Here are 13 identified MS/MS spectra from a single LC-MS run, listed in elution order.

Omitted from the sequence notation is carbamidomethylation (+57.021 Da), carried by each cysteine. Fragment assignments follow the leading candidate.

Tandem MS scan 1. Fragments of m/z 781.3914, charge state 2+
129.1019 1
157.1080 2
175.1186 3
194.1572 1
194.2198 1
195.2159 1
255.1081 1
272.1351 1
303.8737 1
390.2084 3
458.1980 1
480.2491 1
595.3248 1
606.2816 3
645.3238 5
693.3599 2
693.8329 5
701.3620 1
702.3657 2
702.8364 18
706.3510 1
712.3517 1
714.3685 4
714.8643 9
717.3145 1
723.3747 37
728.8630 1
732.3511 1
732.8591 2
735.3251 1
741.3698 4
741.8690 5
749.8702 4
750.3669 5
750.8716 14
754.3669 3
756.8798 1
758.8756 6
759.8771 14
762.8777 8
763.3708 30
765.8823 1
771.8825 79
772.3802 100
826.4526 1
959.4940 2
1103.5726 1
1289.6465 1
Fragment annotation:
175.1186,y1 +R
390.2084,y3 +NT
606.2816,y5 +SE
735.3251,y6 +E
1103.5726,y9 +VIR
1289.6465,y11 +GE
645.3238,y11++
723.3747,y12++ +R
272.1351,b2 +DR
458.1980,b4 +GE
826.4526,b7 +VIR
693.8329,b12++
157.1080,y1-H2O
717.3145,y6-H2O
714.3685,y12-H2O++
714.8643,y12-NH3++
255.1081,b2-NH3
771.8825,prec-H2O++
772.3802,prec-NH3++
Candidate: DRGEVIRESENTR selected as M+1 (prob. 0.99)
Bonds covered: 7 of 12
Protein match: Titin (TTN, Q8WZ42)
Residues: 7514-7526
Species: Homo sapiens
Neutral mass: 1560.768 Da (M+1 peak)
Stretches of unproven order: G3-E4, V5-R7, S9-E10, N11-T12

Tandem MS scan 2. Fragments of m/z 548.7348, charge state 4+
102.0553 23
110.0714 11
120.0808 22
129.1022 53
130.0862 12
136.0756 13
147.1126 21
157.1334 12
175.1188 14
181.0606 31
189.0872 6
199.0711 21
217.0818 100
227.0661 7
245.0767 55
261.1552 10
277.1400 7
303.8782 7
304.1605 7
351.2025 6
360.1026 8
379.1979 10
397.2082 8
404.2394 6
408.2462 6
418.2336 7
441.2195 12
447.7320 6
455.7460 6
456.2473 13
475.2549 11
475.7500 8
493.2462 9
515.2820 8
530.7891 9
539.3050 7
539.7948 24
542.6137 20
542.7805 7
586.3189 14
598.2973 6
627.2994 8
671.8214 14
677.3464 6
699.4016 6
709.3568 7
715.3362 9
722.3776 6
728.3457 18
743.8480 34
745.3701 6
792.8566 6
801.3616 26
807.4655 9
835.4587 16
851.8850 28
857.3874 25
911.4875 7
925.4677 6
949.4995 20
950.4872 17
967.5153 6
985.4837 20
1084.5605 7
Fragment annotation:
175.1188,y1 +R
304.1605,y2 +E
441.2195,y3 +H
627.2994,y4 +W
728.3457,y5 +T
857.3874,y6 +E
985.4837,y7 +K
493.2462,y7++
1084.5605,y8 +V
542.7805,y8++
671.8214,y10++ +EE
715.3362,y11++ +S
743.8480,y12++ +G
801.3616,y13++ +D
851.8850,y14++ +T
245.0767,b2 +DE
360.1026,b3 +D
598.2973,y9-H2O++
227.0661,b2-H2O
217.0818,a2
102.0553,imm. E
110.0714,imm. H
Candidate: DEDETDGSEEVKETWHER selected as M+1 (prob. 0.99)
Bonds covered: 15 of 17
Protein match: Protein phosphatase 1 regulatory subunit 12B (PPP1R12B, O60237)
Residues: 816-833
Species: Homo sapiens
Neutral mass: 2190.910 Da (M+1 peak)
Stretches of unproven order: D1-E2

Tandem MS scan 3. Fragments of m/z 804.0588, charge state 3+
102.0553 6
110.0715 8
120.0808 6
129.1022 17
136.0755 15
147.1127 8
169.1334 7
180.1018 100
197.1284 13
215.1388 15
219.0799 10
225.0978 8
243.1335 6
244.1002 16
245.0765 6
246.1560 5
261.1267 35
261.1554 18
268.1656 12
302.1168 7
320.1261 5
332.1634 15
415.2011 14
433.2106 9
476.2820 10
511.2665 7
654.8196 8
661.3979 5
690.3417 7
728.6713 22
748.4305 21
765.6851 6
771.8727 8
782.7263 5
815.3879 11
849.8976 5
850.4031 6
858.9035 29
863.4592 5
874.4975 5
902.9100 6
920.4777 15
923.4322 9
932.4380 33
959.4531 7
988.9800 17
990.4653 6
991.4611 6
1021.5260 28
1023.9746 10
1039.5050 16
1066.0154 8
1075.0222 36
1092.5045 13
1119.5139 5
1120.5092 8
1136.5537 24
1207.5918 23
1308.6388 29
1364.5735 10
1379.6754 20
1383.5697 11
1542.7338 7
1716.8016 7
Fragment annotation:
147.1127,y1 +K
261.1554,y3 +GG
476.2820,y5 +SK
661.3979,y7 +GK
748.4305,y8 +S
863.4592,y9 +D
920.4777,y10 +G
1021.5260,y11 +T
511.2665,y11++
1136.5537,y12 +D
1207.5918,y13 +A
1308.6388,y14 +T
654.8196,y14++
1379.6754,y15 +A
690.3417,y15++
1542.7338,y16 +Y
771.8727,y16++
815.3879,y17++ +S
1716.8016,y18 +S
858.9035,y18++
932.4380,y19++ +F
988.9800,y20++ +L
1039.5050,y21++ +T
261.1267,b2 +LM(ox)
332.1634,b3 +A
433.2106,b4 +T
129.1022,y1-H2O
849.8976,y18-H2O++
923.4322,y19-H2O++
197.1284,b2-CH4SO
268.1656,b3-CH4SO
415.2011,b4-H2O
215.1388,internal TL
219.0799,internal M(ox)A
302.1168,internal M(ox)AT-H2O
320.1261,internal M(ox)AT
120.0808,imm. F
136.0755,imm. Y
850.4031,y18-H2O++ isotope
Candidate: LM(ox)ATLFSSYATADTGDSGKSKGGK selected as M+1 (prob. 0.99)
Bonds covered: 19 of 23
Protein match: Myosin-6 (MYH6, P13533)
Residues: 617-640
Species: Homo sapiens
Neutral mass: 2409.155 Da (M+1 peak)
Stretches of unproven order: L1-M2, G18-K19, S20-K21

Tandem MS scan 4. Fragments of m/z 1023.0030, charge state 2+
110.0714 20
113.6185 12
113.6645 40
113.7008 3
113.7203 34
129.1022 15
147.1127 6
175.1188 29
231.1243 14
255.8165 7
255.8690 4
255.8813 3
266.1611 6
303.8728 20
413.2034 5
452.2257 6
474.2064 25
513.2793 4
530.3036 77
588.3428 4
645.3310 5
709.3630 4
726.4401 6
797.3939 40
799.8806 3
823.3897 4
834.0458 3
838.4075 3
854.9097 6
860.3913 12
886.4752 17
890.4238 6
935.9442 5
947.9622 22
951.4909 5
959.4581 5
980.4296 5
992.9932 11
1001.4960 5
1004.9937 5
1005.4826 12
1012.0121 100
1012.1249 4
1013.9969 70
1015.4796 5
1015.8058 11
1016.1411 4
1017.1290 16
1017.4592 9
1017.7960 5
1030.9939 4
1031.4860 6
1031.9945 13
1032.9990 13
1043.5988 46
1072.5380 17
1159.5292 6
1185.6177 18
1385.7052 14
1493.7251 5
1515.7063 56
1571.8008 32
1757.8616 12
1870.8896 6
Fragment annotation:
175.1188,y1 +R
530.3036,y4 +NLQ
645.3310,y5 +D
886.4752,y7 +QI
1072.5380,y9 +GE
1185.6177,y10 +L
1385.7052,y12 +AE
1571.8008,y14 +SV
854.9097,y15++ +D(na)
890.4238,y16++ +A
266.1611,b2 +KH
474.2064,b4 +AD(na)
860.3913,b8
1159.5292,b11 +LGE
1515.7063,b14 +QID
1870.8896,b17 +NLQ
935.9442,b17++
513.2793,y4-NH3
1013.9969,prec-H2O++
110.0714,imm. H
Candidate: KHADSVAELGEQIDNLQR, carrying a sodium ion in place of a proton (+21.982 Da) at an undetermined site (prob. 0.90)
Neutral mass: 2043.991 Da

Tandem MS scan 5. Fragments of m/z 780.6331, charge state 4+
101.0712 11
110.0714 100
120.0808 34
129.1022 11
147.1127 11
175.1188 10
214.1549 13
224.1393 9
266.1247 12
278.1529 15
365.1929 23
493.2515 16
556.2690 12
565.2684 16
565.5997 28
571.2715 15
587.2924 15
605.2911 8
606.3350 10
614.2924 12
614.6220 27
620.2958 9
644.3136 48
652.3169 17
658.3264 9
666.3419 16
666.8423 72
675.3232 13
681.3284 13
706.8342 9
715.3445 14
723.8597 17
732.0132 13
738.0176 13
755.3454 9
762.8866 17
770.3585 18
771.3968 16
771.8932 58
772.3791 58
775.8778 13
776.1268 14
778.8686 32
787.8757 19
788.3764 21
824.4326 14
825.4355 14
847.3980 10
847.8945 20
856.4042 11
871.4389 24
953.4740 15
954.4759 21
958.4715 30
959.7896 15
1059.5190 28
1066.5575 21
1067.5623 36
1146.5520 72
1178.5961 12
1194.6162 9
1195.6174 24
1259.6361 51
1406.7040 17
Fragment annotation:
175.1188,y1 +R
587.2924,y4 +PWE
644.3136,y5 +G
772.3791,y6 +Q
871.4389,y7 +V
958.4715,y8 +S
1059.5190,y9 +T
1146.5520,y10 +S
1259.6361,y11 +L
1406.7040,y12 +F
787.8757,b14++
856.4042,b15++ +H
571.2715,b15+++
620.2958,b16+++ +F
755.3454,y6-NH3
565.2684,y10-NH3++
224.1393,b2-H2O
778.8686,b14-H2O++
847.3980,b15-H2O++
847.8945,b15-NH3++
101.0712,a1
214.1549,a2
775.8778,prec-NH3++++
266.1247,internal QH
110.0714,imm. H
120.0808,imm. F
776.1268,prec-NH3++++ isotope
788.3764,b14++ isotope
Candidate: QLHEAHRDFGPASQHFLSTSVQGPWER selected as M+2 (prob. 0.90)
Bonds covered: 11 of 26
Protein match: Dystrophin (DMD, P11532)
Residues: 3037-3063
Species: Homo sapiens
Neutral mass: 3118.503 Da (M+2 peak)
Stretches of unproven order: Q1-Q14, P24-E26

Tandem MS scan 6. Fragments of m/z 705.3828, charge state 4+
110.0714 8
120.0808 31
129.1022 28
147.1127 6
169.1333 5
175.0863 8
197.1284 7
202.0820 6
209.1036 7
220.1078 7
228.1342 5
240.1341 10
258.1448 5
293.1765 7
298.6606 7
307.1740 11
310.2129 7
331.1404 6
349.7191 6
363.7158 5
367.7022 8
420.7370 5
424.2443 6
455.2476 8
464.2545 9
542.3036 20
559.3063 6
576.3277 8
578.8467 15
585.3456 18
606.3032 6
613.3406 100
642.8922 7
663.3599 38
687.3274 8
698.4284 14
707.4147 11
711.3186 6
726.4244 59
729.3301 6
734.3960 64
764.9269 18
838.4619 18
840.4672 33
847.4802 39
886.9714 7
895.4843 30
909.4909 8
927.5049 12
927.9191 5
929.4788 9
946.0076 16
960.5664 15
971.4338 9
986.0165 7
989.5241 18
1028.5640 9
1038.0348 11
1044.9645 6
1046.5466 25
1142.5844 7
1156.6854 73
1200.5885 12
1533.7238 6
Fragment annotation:
147.1127,y1 +K
576.3277,y4 +CLR
663.3599,y5 +S
734.3960,y6 +A
367.7022,y6++
847.4802,y7 +I
424.2443,y7++
960.5664,y8 +I
1156.6854,y10 +PV
578.8467,y10++
642.8922,y11++ +K
707.4147,y12++ +E
764.9269,y13++ +D
838.4619,y14++ +F
559.3063,y14+++
895.4843,y15++ +N
946.0076,y16++ +T
989.5241,y17++ +S
1046.5466,y18++ +N
542.3036,b5
613.3406,b6 +A
307.1740,b6++
726.4244,b7 +L
363.7158,b7++
840.4672,b8 +N
420.7370,b8++
927.5049,b9 +S
464.2545,b9++
1142.5844,b11 +TN
1533.7238,b14 +FDE
929.4788,b17++ +KPV
986.0165,b18++ +I
129.1022,y1-H2O
886.9714,y15-NH3++
1038.0348,y18-NH3++
120.0808,b2-NH3++
298.6606,b6-NH3++
909.4909,b9-H2O
455.2476,b9-H2O++
585.3456,a6
698.4284,a7
169.1333,internal PV-CO
197.1284,internal PV
202.0820,internal NS
228.1342,internal LN
240.1341,internal EK-H2O
258.1448,internal EK
310.2129,internal PVI
Candidate: VRTANALNSTNFDEKPVIIASCLRK selected as M+1 (prob. 0.99)
Bonds covered: 17 of 24
Protein match: ABC-type organic anion transporter ABCA8 (ABCA8, O94911)
Residues: 1263-1287
Species: Homo sapiens
Neutral mass: 2817.502 Da (M+1 peak)
Stretches of unproven order: V1-N5, P16-V17, C22-R24

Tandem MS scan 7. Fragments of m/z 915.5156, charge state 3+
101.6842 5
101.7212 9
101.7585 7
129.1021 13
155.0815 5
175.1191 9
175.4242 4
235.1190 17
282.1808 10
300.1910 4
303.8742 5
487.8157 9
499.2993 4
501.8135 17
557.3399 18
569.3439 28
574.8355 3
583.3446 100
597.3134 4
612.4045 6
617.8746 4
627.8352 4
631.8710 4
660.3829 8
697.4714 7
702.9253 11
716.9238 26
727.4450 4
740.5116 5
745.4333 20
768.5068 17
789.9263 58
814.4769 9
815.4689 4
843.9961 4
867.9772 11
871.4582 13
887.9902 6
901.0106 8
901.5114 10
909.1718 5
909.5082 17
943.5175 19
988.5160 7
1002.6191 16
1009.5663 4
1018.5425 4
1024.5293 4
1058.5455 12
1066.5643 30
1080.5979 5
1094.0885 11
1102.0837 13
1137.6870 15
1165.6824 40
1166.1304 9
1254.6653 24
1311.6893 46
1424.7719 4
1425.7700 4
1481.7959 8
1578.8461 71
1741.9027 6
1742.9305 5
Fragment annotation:
175.1191,y1 +R
557.3399,y5
727.4450,y7 +GI
814.4769,y8 +S
943.5175,y9 +E
1058.5455,y10 +D
1254.6653,y12 +PV
627.8352,y12++
1311.6893,y13 +G
1424.7719,y14 +I
1481.7959,y15 +G
1578.8461,y16 +P
789.9263,y16++
1741.9027,y17 +Y
871.4582,y17++
988.5160,y19++ +PH
697.4714,b6
768.5068,b7 +A
1002.6191,b9 +PH
501.8135,b9++
1165.6824,b10 +Y
583.3446,b10++
631.8710,b11++ +P
660.3829,b12++ +G
716.9238,b13++ +I
745.4333,b14++ +G
901.0106,b17++ +PVD
1094.0885,b21++
574.8355,b10-NH3++
740.5116,a7
1137.6870,a10
909.1718,prec-H2O+++
909.5082,prec-NH3+++
155.0815,internal PG
235.1190,internal PH
282.1808,internal VTV-H2O
300.1910,internal VTV
901.5114,b17++ isotope
1425.7700,y14 isotope
Candidate: RVTVIKAPHYPGIGPVDESGIPTAIR selected as M+1 (prob. 0.99)
Bonds covered: 14 of 25
Protein match: Sorbin and SH3 domain-containing protein 2 (SORBS2, O94875)
Residues: 63-88
Species: Homo sapiens
Neutral mass: 2743.525 Da (M+1 peak)
Stretches of unproven order: R1-K6, P8-H9, P15-V16, G20-I21, P22-I25

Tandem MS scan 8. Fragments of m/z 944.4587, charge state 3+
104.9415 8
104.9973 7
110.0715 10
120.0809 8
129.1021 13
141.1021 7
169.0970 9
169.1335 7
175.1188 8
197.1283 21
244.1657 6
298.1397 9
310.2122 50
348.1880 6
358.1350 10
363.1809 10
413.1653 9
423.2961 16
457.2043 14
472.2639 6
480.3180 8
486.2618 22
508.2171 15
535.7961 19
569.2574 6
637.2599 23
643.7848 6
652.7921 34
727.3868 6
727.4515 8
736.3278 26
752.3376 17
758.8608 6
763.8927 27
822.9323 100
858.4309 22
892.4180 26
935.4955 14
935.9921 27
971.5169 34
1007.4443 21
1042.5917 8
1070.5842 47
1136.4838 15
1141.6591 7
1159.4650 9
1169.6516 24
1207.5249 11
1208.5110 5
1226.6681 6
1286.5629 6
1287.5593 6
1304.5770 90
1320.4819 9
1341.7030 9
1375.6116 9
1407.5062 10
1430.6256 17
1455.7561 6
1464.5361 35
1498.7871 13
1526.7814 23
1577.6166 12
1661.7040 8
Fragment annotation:
348.1880,y3 +NSK
508.2171,y4 +C
637.2599,y5 +E
736.3278,y6 +V
892.4180,y8 +GV
1007.4443,y9 +D
1136.4838,y10 +E
1207.5249,y11 +A
1304.5770,y12 +P
652.7921,y12++
1375.6116,y13 +A
1661.7040,y16 +GDN
727.3868,b6
858.4309,b7 +M
971.5169,b8 +L
486.2618,b8++
1070.5842,b9 +V
535.7961,b9++
1169.6516,b10 +V
1226.6681,b11 +G
1341.7030,b12 +D
1526.7814,b14 +NA
763.8927,b14++
129.1021,y1-H2O
1286.5629,y12-H2O
1287.5593,y12-NH3
643.7848,y12-H2O++
197.1283,b2-H2O
1042.5917,a9
1141.6591,a10
1498.7871,a14
141.1021,internal AP-CO
169.0970,internal AP
298.1397,internal PAE
358.1350,internal GDNA
413.1653,internal PAED
569.2574,internal PAEDGV
Candidate: TLRCPVMLVVGDNAPAEDGVVECNSK selected as M+1 (prob. 0.99)
Bonds covered: 17 of 25
Protein match: Protein NDRG4 (NDRG4, Q9ULP0)
Residues: 224-249
Species: Homo sapiens
Neutral mass: 2830.354 Da (M+1 peak)
Stretches of unproven order: T1-V6, G19-V20, N24-K26

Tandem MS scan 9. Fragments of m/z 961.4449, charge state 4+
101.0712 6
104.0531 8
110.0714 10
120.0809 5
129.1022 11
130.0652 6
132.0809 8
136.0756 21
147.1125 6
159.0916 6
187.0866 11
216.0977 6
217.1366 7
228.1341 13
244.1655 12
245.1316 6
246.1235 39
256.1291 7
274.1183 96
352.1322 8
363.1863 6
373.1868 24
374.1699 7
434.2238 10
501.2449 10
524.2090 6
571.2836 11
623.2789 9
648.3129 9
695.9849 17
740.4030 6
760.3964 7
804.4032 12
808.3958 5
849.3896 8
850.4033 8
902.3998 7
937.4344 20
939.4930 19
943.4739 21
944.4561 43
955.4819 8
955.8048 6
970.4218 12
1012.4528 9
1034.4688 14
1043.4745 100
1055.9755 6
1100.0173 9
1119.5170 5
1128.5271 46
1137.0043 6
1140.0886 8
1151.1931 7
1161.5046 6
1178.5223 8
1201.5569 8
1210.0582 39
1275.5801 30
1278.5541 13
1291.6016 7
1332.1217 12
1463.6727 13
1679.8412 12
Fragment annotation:
147.1125,y1 +K
363.1863,y3 +TD
434.2238,y4 +A
571.2836,y5 +H
1012.4528,y8 +YFM
1278.5541,y10 +HE
1463.6727,y12 +GK
850.4033,y14++ +HV
937.4344,y16++ +SS
1043.4745,y18++ +PD
695.9849,y18+++
1100.0173,y19++ +L
1128.5271,y20++ +G
1210.0582,y21++ +Y
1275.5801,y22++ +M
1332.1217,y23++ +L
274.1183,b2 +SW
373.1868,b3 +V
501.2449,b4 +Q
648.3129,b5 +F
849.3896,b7 +NS
1178.5223,b10 +NSQ
1291.6016,b11 +L
129.1022,y1-H2O
1034.4688,y18-H2O++
1119.5170,y20-H2O++
1161.5046,b10-NH3
246.1235,a2
216.0977,internal SQ
217.1366,internal LM-CO
228.1341,internal VQ
245.1316,internal LM
352.1322,internal MYG
524.2090,internal PDSSH
623.2789,internal PDSSHV
101.0712,imm. Q
104.0531,imm. M
110.0714,imm. H
120.0809,imm. F
136.0756,imm. Y
159.0916,imm. W
Candidate: SWVQFNSNSQLMYGLPDSSHVGKHEYFMHATDK selected as M+2 (prob. 0.99)
Bonds covered: 20 of 32
Protein match: Dystroglycan 1 (DAG1, Q14118)
Residues: 550-582
Species: Homo sapiens
Neutral mass: 3841.750 Da (M+2 peak)
Stretches of unproven order: S1-W2, N6-S7, N8-Q10, P16-D17, H20-V21, G22-K23, H24-E25, Y26-M28, T31-D32

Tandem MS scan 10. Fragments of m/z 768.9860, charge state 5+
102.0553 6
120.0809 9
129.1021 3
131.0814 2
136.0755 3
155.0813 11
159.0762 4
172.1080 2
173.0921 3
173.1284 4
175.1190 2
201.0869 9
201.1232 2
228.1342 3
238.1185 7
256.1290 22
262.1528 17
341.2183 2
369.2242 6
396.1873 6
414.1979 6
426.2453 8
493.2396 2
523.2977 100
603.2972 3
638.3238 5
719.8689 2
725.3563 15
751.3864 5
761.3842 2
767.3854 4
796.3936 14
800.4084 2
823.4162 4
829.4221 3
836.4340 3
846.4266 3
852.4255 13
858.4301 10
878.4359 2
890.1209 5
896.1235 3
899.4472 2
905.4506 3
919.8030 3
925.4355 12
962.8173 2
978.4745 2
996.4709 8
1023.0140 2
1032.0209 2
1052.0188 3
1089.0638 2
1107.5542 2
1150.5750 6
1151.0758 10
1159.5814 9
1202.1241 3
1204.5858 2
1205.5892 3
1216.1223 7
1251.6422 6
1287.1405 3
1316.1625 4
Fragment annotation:
175.1190,y1 +R
369.2242,y3 +PP
426.2453,y4 +G
523.2977,y5 +P
262.1528,y5++
638.3238,y6 +D
725.3563,y7 +S
796.3936,y8 +A
925.4355,y9 +E
996.4709,y10 +A
159.0762,b2 +AS
256.1290,b3 +P
414.1979,b5 +GT
751.3864,b22+++
238.1185,b3-H2O
396.1873,b5-H2O
493.2396,b6-H2O
131.0814,a2
228.1342,a3
155.0813,internal PG
173.0921,internal AE-CO
173.1284,internal SL-CO
201.0869,internal AE
201.1232,internal SL
102.0553,imm. E
120.0809,imm. F
Candidate: ASPGTPGTPELRPTFSPAFSRPSAFSSLAEASDPGPPR selected as M+1 (prob. 0.90)
Bonds covered: 13 of 37
Protein match: LIM domain-binding protein 3 (LDB3, O75112)
Residues: 128-165
Species: Homo sapiens
Neutral mass: 3839.894 Da (M+1 peak)
Stretches of unproven order: A1-S2, G4-T5, P6-P22, S23-L28

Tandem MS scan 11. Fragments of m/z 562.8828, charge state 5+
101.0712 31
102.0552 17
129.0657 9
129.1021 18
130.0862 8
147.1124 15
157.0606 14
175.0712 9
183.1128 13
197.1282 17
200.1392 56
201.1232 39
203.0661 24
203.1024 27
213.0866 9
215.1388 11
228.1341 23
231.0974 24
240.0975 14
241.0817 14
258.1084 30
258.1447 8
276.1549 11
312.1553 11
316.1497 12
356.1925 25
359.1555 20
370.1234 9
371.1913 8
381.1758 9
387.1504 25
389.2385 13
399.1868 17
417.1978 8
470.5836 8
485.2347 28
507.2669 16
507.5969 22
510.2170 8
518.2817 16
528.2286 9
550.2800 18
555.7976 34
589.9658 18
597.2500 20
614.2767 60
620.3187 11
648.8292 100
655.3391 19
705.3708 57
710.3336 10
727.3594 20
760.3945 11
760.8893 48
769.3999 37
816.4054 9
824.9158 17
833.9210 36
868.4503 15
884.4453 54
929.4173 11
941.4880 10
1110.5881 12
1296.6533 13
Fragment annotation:
147.1124,y1 +K
276.1549,y2 +E
389.2385,y3 +L
518.2817,y4 +E
655.3391,y5 +H
868.4503,y7 +NV
1110.5881,y10 +GGK
555.7976,y10++
620.3187,y11++ +E
1296.6533,y12 +G
648.8292,y12++
705.3708,y13++ +L
470.5836,y13+++
769.3999,y14++ +Q
833.9210,y15++ +E
884.4453,y16++ +T
589.9658,y16+++
228.1341,b2 +NL
356.1925,b3 +Q
485.2347,b4 +E
614.2767,b5 +E
727.3594,b6 +I
929.4173,b8 +SD
129.1021,y1-H2O
130.0862,y1-NH3
258.1447,y2-H2O
760.3945,y14-H2O++
760.8893,y14-NH3++
824.9158,y15-H2O++
597.2500,b5-NH3
710.3336,b6-NH3
200.1392,a2
175.0712,internal SD-CO
183.1128,internal IS-H2O
197.1282,internal LT-H2O
201.1232,internal IS
203.0661,internal SD
203.1024,internal TE-CO
213.0866,internal TE-H2O
215.1388,internal LT
231.0974,internal TE
240.0975,internal QE-H2O
258.1084,internal QE
316.1497,internal ISD
359.1555,internal TEQ
371.1913,internal LQE
387.1504,internal QEE
417.1978,internal SDLT
101.0712,imm. Q
102.0552,imm. E
Candidate: NLQEEISDLTEQLGEGGKNVHELEK selected as M+1 (prob. 0.99)
Bonds covered: 19 of 24
Protein match: Myosin-6 (MYH6, P13533)
Residues: 1506-1530
Species: Homo sapiens
Neutral mass: 2809.378 Da (M+1 peak)
Stretches of unproven order: N1-L2, S7-D8, G16-K18, N19-V20

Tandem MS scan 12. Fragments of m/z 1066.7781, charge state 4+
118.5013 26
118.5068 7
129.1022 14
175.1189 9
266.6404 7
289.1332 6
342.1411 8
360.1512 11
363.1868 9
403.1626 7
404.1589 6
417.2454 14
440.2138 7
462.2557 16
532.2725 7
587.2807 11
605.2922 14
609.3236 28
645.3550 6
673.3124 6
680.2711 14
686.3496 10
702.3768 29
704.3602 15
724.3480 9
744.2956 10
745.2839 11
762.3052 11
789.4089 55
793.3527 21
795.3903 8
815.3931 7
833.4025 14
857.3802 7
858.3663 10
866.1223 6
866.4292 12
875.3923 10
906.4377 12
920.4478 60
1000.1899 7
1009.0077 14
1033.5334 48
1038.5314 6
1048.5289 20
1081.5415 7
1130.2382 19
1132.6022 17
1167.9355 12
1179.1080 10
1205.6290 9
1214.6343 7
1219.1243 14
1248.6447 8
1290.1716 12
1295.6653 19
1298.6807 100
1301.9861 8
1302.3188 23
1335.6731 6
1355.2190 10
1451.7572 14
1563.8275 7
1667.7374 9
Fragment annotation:
175.1189,y1 +R
417.2454,y3 +LE
532.2725,y4 +D
266.6404,y4++
645.3550,y5 +L
702.3768,y6 +G
789.4089,y7 +S
920.4478,y8 +M
1033.5334,y9 +L
1132.6022,y10 +V
1295.6653,y11 +Y
1451.7572,y13 +GV
1009.0077,y18++
1179.1080,y21++ +NIL
1214.6343,y22++ +A
1298.6807,y24++ +PA
866.1223,y24+++
1355.2190,y25++ +I
1130.2382,y30+++
1167.9355,y31+++ +I
1205.6290,y32+++ +L
1248.6447,y33+++ +E
1301.9861,y34+++ +C
1335.6731,y35+++ +T
360.1512,b4
762.3052,b7 +CEL
875.3923,b8 +I
1667.7374,b14
1290.1716,y24-NH3++
342.1411,b4-H2O
744.2956,b7-H2O
745.2839,b7-NH3
857.3802,b8-H2O
858.3663,b8-NH3
289.1332,internal CK
403.1626,internal CEL
404.1589,internal DCK
1302.3188,y34+++ isotope
Candidate: GSNTCELIFEDCKIPAANILGHENKGVYVLMSGLDLER selected as M+1 (prob. 0.99)
Bonds covered: 22 of 37
Protein match: Isovaleryl-CoA dehydrogenase, mitochondrial (IVD, P26440)
Residues: 250-287
Species: Homo sapiens
Neutral mass: 4263.083 Da (M+1 peak)
Stretches of unproven order: G1-N3, F9-K13, P15-A16, N18-L20, G21-K25, G26-V27, L36-E37

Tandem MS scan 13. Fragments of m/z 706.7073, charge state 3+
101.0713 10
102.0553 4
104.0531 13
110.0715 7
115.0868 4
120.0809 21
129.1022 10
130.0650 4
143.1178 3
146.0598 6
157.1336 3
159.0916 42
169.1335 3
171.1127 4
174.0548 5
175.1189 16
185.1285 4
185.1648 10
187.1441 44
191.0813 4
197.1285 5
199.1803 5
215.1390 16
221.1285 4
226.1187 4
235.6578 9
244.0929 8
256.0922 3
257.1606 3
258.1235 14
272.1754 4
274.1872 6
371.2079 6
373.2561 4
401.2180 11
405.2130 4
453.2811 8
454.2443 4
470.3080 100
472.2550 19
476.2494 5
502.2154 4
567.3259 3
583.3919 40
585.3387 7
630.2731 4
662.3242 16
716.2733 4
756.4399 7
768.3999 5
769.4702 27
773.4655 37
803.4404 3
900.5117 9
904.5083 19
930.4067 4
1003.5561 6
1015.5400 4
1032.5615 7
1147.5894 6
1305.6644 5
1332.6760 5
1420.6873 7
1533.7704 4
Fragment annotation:
175.1189,y1 +R
274.1872,y2 +V
373.2561,y3 +V
470.3080,y4 +P
235.6578,y4++
583.3919,y5 +L
773.4655,y6 +W(kyn)
904.5083,y7 +M
1032.5615,y8 +Q
1147.5894,y9 +D
1305.6644,y11 +GT
1420.6873,y12 +D
1533.7704,y13 +L
215.1390,b2 +TL
401.2180,b3 +W
472.2550,b4 +A
585.3387,b5 +I
257.1606,y2-NH3
453.2811,y4-NH3
756.4399,y6-NH3
1015.5400,y8-NH3
197.1285,b2-H2O
454.2443,b4-H2O
567.3259,b5-H2O
187.1441,a2
157.1336,internal AI-CO
185.1285,internal AI
244.0929,internal DQ
258.1235,internal WA
371.2079,internal LWA
101.0713,imm. Q
104.0531,imm. M
159.0916,imm. W
Candidate: TLWAILDGTDQMW(kyn)LPVVR (prob. 0.90)
Precursor error: +1.0 ppm
Bonds covered: 15 of 17
Protein match: Phosphoglycerate mutase 2 (PGAM2, P15259)
Residues: 66-83
Species: Homo sapiens
Neutral mass: 2117.100 Da
Stretches of unproven order: T1-L2, G8-T9

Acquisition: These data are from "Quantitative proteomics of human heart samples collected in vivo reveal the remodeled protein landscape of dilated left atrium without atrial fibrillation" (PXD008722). The sample under study is from Homo sapiens. Recorded for this sample: material: right atrium biopsy; clinical group: mitral valve regurgitation; fraction: 5. Proteins were digested with trypsin. Spectra were acquired by HCD fragmentation; the instrument was Q Exactive.